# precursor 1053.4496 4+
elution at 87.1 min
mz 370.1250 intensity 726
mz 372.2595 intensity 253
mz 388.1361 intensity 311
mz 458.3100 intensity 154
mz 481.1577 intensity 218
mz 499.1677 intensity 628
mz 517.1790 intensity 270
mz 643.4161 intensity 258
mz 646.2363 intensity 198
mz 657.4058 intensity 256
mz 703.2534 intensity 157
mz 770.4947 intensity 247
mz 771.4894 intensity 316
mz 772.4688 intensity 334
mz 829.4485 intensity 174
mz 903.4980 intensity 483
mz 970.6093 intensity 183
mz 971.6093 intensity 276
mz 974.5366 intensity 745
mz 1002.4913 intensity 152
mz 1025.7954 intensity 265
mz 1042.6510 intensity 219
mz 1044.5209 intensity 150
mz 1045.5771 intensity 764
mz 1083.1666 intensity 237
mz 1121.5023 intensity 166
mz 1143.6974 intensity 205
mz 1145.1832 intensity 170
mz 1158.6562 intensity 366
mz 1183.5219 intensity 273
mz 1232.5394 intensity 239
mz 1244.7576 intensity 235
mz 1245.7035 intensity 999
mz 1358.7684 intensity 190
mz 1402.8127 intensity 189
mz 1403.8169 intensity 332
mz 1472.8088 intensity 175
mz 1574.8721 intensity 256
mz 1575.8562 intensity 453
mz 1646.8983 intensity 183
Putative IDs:
- EEEEFDADGNPMGREEDEEDDDGQNLSLAAMEASLKPK (strong)
Formula: C171H264N46O74S2; Calculated mass: 4209.7750 Da; Error: -1.4 ppm; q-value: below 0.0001; From protein: RNA polymerase sigma factor RpoD (rpoD, A1B9E4); Protein's organism: Paracoccus denitrificans; Measured neutral mass: 4209.769 Da; Order not shown by the fragments: F5-N10, P11-D22, G23-Q24, A33-L35, K36-K38
Peak identities: {"b3-H2O+": 370.13, "y3+": 372.26, "b3+": 388.14, "b4-H2O+": 499.17, "b4+": 517.18, "y6+": 643.42, "b5-H2O+": 646.24, "y7+": 772.47, "y16++": 829.45, "y8+": 903.50, "y9+": 974.54, "y28+++": 1025.80, "y10+": 1045.58, "y11+": 1158.66, "y12+": 1245.70, "y13+": 1358.77, "y14+": 1472.81}
Probable second peptide in the scan: TNDEAGDGTTTATVLAQAIVR, 2+, precursor 1052.53. Ions: y4+ 458.31, y6+ 657.41, b7+ 703.25, y7+ 770.49, y9+ 970.61

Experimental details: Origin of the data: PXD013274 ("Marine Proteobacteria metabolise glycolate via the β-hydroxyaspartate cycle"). Origin (species): Paracoccus denitrificans PD1222. Conditions of this sample: strain: PD1222; material: cells; time: mid-exponential phase; extract: SDS lysate, tryptic peptides (SP3). Proteins were digested with trypsin. The instrument used was Q Exactive.